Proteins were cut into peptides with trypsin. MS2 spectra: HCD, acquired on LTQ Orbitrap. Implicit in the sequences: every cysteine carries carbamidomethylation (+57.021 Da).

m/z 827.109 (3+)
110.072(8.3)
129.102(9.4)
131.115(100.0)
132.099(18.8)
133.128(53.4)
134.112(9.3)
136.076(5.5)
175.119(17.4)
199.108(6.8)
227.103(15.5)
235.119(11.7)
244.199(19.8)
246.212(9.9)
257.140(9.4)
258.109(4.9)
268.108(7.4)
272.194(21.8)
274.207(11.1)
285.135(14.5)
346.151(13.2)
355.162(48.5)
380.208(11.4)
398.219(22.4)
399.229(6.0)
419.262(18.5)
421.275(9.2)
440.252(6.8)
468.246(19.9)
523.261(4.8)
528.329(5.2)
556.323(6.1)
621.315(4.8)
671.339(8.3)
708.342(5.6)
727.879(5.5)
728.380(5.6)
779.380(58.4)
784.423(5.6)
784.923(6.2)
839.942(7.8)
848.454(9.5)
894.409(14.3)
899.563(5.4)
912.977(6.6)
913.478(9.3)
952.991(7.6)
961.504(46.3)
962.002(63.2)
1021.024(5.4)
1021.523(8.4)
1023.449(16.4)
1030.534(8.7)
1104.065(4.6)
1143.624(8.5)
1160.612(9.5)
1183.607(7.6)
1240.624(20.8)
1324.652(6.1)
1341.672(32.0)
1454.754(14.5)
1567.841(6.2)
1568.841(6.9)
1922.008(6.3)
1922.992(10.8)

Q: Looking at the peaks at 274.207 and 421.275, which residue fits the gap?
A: Taking the difference yields 147.068, in agreement with phenylalanine (F), residue mass 147.068.

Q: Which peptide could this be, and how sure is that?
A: (me2+4)-QLFHPEQLITGK(me2+4)EDAANNYAR
P(correct): 0.90

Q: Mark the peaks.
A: [(175.119, "y1 +R"), (523.261, "y4 +NYA"), (708.342, "y6 +AN"), (779.380, "y7 +A"), (894.409, "y8 +D"), (1023.449, "y9 +E"), (1183.607, "y10 +K(me2+4)"), (1240.624, "y11 +G"), (1341.672, "y12 +T"), (671.339, "y12^2"), (1454.754, "y13 +I"), (727.879, "y13^2"), (1567.841, "y14 +L"), (848.454, "y15^2 +Q"), (912.977, "y16^2 +E"), (1922.008, "y17 +P"), (961.504, "y17^2"), (274.207, "b2 +(me2+4)-QL"), (421.275, "b3 +F"), (784.423, "b6 +HPE"), (1324.652, "y12-NH3"), (839.942, "y15-NH3^2"), (952.991, "y17-NH3^2"), (1021.024, "y18-H2O^2"), (1021.523, "y18-NH3^2"), (133.128, "a1"), (246.212, "a2"), (199.108, "internal-PE-CO"), (227.103, "internal-PE"), (235.119, "internal-HP"), (257.140, "internal-FH-CO"), (258.109, "internal-EQ"), (285.135, "internal-FH"), (355.162, "internal-PEQ"), (398.219, "internal-LFH"), (468.246, "internal-PEQL"), (110.072, "imm(H)"), (136.076, "imm(Y)"), (728.380, "y13^2 isotope"), (913.478, "y16^2 isotope"), (962.002, "y17^2 isotope"), (1568.841, "y14 isotope")]

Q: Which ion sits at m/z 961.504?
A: Peak at m/z 961.504, assigned y17^2: the last 17 residues (PEQLITGKEDAANNYAR), charge 2+.

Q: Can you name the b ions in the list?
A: b2, b3 and b6.

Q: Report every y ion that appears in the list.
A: y1, y4, y6, y7, y8, y9, y10, y11, y12, y13, y14, y15, y16 and y17.